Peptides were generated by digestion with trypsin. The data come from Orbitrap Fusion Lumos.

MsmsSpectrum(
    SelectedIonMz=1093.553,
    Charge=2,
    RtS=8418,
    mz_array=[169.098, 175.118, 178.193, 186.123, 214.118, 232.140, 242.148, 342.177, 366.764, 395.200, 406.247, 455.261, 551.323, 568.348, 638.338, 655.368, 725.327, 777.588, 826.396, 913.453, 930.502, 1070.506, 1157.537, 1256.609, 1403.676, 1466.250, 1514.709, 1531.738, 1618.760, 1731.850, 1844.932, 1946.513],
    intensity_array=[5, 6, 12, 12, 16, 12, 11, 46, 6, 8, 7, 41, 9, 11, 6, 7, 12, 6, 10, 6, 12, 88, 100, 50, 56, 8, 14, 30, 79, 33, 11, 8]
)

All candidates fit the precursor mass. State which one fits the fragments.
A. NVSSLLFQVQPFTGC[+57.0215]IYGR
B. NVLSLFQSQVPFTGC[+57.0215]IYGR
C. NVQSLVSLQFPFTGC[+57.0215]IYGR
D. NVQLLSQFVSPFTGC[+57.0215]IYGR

Answer: D (NVQLLSQFVSPFTGC[+57.0215]IYGR). Matches (b and y ions) = 7 for A, 7 for B, 9 for C and 18 for D.

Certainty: 0.99
Marked peaks: {"y1+": 175.12, "a2+": 186.12, "b2+": 214.12, "y2+": 232.14, "internal QL": 242.15, "b3+": 342.18, "y3+": 395.20, "b4+": 455.26, "b5-NH3+": 551.32, "b5+": 568.35, "b6+": 655.37, "y7+": 826.40, "b8+": 930.50, "y9+": 1070.51, "y10+": 1157.54, "y11+": 1256.61, "y12+": 1403.68, "y13-NH3+": 1514.71, "y13+": 1531.74, "y14+": 1618.76, "y15+": 1731.85, "y16+": 1844.93}